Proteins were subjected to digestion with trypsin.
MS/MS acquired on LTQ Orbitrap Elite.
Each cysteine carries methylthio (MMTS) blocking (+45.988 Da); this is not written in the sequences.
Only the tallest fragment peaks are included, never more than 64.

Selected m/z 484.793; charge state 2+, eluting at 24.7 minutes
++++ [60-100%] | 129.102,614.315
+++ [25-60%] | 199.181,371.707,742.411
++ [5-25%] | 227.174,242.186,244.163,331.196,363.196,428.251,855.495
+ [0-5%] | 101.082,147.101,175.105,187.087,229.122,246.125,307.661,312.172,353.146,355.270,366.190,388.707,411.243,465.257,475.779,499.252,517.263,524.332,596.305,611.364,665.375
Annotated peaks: [(517.263, "y5"), (614.315, "y6"), (307.661, "y6++"), (242.186, "b2"), (355.270, "b3"), (129.102, "y1-H2O"), (499.252, "y5-H2O"), (596.305, "y6-H2O")]
Sequences that fit:
1. KIIPPSDAK, strong, 85%
Modifications: none; Theoretical neutral mass: 967.5702 Da; Backbone bonds with an ion: 3 of 8; Order taken from the database: K1-I2, P5-K9